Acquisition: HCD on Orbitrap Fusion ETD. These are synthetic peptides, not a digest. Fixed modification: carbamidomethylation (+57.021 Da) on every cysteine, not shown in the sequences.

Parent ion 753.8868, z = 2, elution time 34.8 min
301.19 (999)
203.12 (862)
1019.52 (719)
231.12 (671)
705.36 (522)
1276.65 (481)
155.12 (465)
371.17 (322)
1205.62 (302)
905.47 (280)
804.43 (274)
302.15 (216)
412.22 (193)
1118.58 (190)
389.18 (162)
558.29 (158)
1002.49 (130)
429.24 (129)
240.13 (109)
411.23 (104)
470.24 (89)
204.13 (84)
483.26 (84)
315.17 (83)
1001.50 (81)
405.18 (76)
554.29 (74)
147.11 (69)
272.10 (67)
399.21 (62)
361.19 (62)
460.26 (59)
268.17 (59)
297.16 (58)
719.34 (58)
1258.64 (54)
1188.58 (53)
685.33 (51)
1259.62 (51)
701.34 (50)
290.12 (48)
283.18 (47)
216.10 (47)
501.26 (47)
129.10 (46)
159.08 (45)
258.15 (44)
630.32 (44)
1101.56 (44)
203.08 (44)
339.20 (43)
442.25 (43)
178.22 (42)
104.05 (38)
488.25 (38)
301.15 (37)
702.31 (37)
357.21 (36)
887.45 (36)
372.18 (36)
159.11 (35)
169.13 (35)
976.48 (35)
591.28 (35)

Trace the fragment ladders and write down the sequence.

Neutral mass 1505.759 Da (precursor m/z 753.8868, 2+).

y series | from C-terminus | start H2O + H+ (19.018):
y1 147.11: +128.09 = K
y2 204.13: +57.02 = G
y3 301.19: +97.06 = P
y4 429.24: +128.05 = Q
y5 558.29: +129.05 = E
y6 705.36: +147.07 = F
y7 804.43: +99.07 = V
y8 905.47: +101.04 = T
y9 1019.52: +114.05 = N
y10 1118.58: +99.06 = V
y11 1205.62: +87.04 = S
y12 1276.65: +71.03 = A
Last y ion to MH+: 230.12 = possibly M + V (order not shown)

Series: b; read from: N-terminus; start: a proton (1.007):
b2 231.12: +230.11 = possibly M + V (order not shown)
b3 302.15: +71.03 = A
b4 389.18: +87.03 = S
b5 488.25: +99.07 = V

From these steps alone: <230.11>ASVNTVFEQPGK.

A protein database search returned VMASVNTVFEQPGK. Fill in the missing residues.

- VM: calculated 230.109, observed 230.11
The peptide's calculated mass is 1505.755 Da.

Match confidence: 0.99
Marked peaks:
- y3, 301.19
- a2, 203.12
- y9, 1019.52
- b2, 231.12
- y6, 705.36
- y12, 1276.65
- b4-H2O, 371.17
- y11, 1205.62
- y8, 905.47
- y7, 804.43
- b3, 302.15
- y4-NH3, 412.22
- y10, 1118.58
- b4, 389.18
- y5, 558.29
- y9-NH3, 1002.49
- y4, 429.24
- ASV-H2O internal, 240.13
- y4-H2O, 411.23
- b5-H2O, 470.24
- y2, 204.13
- VNT internal, 315.17
- y9-H2O, 1001.50
- FEQ internal, 405.18
- y1, 147.11
- MAS-H2O internal, 272.10
- a4, 361.19
- a5, 460.26
- VNT-H2O internal, 297.16
- y12-H2O, 1258.64
- b7-H2O, 685.33
- y12-NH3, 1259.62
- MAS internal, 290.12
- y3-H2O, 283.18
- NT internal, 216.10
- y1-H2O, 129.10
- AS internal, 159.08
- ASV internal, 258.15
- y12-NH3^2, 630.32
- y10-NH3, 1101.56
- MA internal, 203.08
- imm M, 104.05
- b5, 488.25
- SVN internal, 301.15
- ASVN internal, 372.18